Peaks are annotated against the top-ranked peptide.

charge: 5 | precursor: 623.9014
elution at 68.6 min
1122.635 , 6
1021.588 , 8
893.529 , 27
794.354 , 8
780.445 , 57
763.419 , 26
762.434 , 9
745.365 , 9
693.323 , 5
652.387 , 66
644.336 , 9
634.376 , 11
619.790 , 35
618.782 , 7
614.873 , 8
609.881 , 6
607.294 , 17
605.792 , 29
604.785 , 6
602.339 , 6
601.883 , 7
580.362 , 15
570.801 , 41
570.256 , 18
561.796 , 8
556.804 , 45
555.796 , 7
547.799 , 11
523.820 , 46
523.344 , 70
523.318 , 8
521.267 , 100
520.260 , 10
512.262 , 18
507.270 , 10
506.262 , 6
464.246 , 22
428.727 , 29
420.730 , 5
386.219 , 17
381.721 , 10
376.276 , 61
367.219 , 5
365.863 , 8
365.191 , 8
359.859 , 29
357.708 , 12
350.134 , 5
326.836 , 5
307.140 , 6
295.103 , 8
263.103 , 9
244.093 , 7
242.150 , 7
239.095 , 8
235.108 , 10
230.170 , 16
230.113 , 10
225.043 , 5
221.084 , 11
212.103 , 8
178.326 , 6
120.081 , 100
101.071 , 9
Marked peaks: b9-H3PO4++ (521.267) | imm. F (120.081) | y2 (523.344) | y3 (652.387) | y1 (376.276) | y4 (780.445) | b10-H3PO4++ (570.801) | b10++ (619.790) | y5 (893.529) | y4-NH3 (763.419) | b8-H3PO4++ (464.246) | b9++ (570.256) | b6++ (386.219) | whole tag (230.170) | b5++ (357.708) | y3-H2O (634.376) | internal FS (235.108) | y4-H2O++ (381.721) | internal QT (230.113) | b11-H3PO4++ (644.336) | imm. Q (101.071) | y4-H2O (762.434) | internal FD (263.103) | internal QT-H2O (212.103) | y6 (1021.588) | internal DQ (244.093) | internal QI (242.150) | y7 (1122.635) | b7-H3PO4++ (420.730) | b11++ (693.323)
Candidates, best first:
1. (+229.16)-RAGAEGS(+79.97)SNVFSMFDQTQIQEFK(+229.16) (confidence 0.80)
2. (+229.16)-RAGAEGSS(+79.97)NVFSMFDQTQIQEFK(+229.16) (confidence 0.10)
These differ only in where the modification sits.
Taxon: Mus musculus

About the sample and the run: Biological source: Mus musculus. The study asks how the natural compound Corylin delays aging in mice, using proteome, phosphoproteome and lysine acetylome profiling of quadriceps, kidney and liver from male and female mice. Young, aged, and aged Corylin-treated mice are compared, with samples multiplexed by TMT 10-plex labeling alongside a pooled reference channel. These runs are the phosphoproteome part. Conditions of this sample: strain: C57BL/6J; material: quadriceps muscle; extract: TiO2 phosphopeptide enrichment (acetyl-lysine flow-through); sex: male; mixed groups: young, aged, aged + Corylin, pooled reference. Enzymatic digestion was performed using trypsin. Recorded on Orbitrap Fusion Lumos.